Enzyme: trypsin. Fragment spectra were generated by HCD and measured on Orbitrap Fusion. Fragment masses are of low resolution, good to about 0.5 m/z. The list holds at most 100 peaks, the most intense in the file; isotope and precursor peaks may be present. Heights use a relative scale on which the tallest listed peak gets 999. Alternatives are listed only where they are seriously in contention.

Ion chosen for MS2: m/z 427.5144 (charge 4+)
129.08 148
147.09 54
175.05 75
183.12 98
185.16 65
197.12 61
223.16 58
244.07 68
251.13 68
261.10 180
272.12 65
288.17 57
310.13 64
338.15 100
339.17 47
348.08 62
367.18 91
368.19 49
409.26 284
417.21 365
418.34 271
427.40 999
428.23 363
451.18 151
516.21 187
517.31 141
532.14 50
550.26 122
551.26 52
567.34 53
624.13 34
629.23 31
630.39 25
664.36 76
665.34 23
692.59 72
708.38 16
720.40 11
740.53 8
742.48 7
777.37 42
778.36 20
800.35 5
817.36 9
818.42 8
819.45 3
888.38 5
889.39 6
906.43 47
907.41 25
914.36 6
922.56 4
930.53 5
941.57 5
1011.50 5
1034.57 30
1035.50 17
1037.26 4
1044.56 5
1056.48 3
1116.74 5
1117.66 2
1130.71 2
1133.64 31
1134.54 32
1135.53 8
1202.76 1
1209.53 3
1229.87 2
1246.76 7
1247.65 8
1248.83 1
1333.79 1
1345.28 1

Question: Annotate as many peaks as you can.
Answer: 175.05: y1, 183.12: a2, 288.17: y2, 451.18: y3, 550.26: y4, 551.26: y4 iso1, 567.34: y9++, 624.13: y10++, 629.23: b11++, 664.36: y5, 665.34: y5 iso1, 692.59: y11++, 777.37: y6, 778.36: y6 iso1, 906.43: y7, 907.41: y7 iso1, 930.53: b8, 1034.57: y8, 1035.50: y8 iso1, 1133.64: y9, 1246.76: y10

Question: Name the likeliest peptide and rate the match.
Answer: LPIHIVKELNVYLR (confident, 99%)

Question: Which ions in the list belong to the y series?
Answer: y1, y2, y3, y4, y5, y6, y7, y8, y9, y10 and y11.

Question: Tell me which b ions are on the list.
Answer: b8 and b11.

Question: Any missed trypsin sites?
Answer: No cut occurred after K7, so the count is 1.